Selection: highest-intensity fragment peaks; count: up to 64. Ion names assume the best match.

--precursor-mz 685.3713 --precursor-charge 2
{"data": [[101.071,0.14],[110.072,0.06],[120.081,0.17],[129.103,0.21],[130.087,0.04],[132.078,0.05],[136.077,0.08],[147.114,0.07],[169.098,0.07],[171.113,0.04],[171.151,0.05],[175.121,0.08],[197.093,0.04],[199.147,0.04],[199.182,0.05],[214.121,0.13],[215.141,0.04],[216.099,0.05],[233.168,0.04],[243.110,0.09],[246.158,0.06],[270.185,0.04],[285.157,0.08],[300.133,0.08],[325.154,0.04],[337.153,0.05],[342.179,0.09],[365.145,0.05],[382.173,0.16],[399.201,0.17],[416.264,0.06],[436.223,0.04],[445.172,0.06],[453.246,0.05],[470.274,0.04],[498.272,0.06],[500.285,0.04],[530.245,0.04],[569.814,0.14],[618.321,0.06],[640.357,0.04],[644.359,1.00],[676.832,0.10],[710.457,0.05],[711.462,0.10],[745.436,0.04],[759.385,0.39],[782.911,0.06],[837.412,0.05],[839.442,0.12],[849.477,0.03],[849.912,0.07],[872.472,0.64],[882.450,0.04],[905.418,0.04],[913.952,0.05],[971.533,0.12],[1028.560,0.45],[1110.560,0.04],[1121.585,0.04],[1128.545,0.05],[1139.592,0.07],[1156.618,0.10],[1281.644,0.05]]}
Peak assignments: y1 at 175.12, y2 at 246.16, y4 at 416.26, y6 at 644.36, y7 at 759.39, y8 at 872.47, y9 at 971.53, y10 at 1028.56, y11 at 1156.62, b2 at 214.12, b3 at 342.18, b4 at 399.20, b5 at 498.27, y11-NH3 at 1139.59, y11-H2O++ at 569.81, b2-NH3 at 197.09, b3-NH3 at 325.15, b4-NH3 at 382.17, a5 at 470.27, AV internal at 171.11, NQ internal at 243.11, GVI internal at 270.19, QGV internal at 285.16, NQG internal at 300.13, immonium Q at 101.07
First choice: VNQGVIDPMAVAR
Certainty: secure, 99%
PTMs: none
Chemical formula: C58H100N18O18S
Theoretical neutral mass: 1368.7184 Da
Precursor error: +7.1 ppm
Matched intensity: 64%
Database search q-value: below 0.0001
Source protein: Methyltransferase type 11 (C3Y92_01745, A0A4P6HFY9)

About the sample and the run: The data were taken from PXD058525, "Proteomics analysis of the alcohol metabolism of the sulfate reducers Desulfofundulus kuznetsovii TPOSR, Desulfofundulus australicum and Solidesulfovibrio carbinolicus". The enzyme used for digestion was trypsin. Setup: Orbitrap Exploris 480, HCD.